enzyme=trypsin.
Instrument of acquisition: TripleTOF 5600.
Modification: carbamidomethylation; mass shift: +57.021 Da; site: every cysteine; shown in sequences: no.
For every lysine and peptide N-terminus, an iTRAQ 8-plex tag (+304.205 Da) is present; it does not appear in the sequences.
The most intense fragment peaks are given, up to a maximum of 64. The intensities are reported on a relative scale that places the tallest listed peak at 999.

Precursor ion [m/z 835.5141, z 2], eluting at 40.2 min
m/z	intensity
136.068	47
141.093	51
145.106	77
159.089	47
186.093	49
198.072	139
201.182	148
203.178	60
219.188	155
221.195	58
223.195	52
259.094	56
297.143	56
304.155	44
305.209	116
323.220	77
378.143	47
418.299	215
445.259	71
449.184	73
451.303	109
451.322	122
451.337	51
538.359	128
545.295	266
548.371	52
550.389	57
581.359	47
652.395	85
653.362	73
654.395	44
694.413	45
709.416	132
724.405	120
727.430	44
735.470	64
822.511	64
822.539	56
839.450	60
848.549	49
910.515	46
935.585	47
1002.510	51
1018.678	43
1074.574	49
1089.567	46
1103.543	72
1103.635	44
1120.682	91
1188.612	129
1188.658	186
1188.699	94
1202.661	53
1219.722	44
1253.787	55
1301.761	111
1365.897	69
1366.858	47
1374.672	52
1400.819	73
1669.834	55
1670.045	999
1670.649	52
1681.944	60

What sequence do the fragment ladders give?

With a charge of 2+, the precursor at m/z 835.5141 amounts to 1669.014 Da as a neutral molecule.

y-ion series, C-terminus onward, starting at 19.018 (water plus a proton):
y1 451.322: +432.304 = K(+304.21)
y2 550.389: +99.067 = V
y4 735.470: +185.081 = possibly A + N, or G + Q (order not shown)
y5 848.549: +113.079 = L/I
Delta mass, final y ion to intact peptide (MH+): 821.47 = an unassigned stretch

b series read N-terminus first; origin at a proton (1.007):
b1 418.299: +417.292 = L/I with the terminal +304.21
b2 581.359: +163.060 = Y
b3 652.395: +71.036 = A
b4 709.416: +57.021 = G
b5 822.511: +113.095 = L/I
b6 935.585: +113.074 = L/I
b8 1120.682: +185.097 = possibly A + N, or G + Q (order not shown)
Delta (MH+ - H2O - last b): 531.33 = an unassigned stretch

Combined: LYAGLL{185.097}VK. These steps give only the mass of each gap. Read L as L or I.

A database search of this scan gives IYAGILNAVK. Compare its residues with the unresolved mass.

185.097 = NA (calculated 185.080)
Calculated mass 1669.039 Da; observed 1669.014 Da.

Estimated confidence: firm
Identified fragments: 418.299 is b1+ | 451.322 is y1+ | 550.389 is y2+ | 581.359 is b2+ | 652.395 is b3+ | 709.416 is b4+ | 735.470 is y4+ | 822.511 is b5+ | 848.549 is y5+ | 935.585 is b6+ | 1103.635 is b8-NH3+ | 1120.682 is b8+ | 1219.722 is b9+ | 1670.045 is precursor+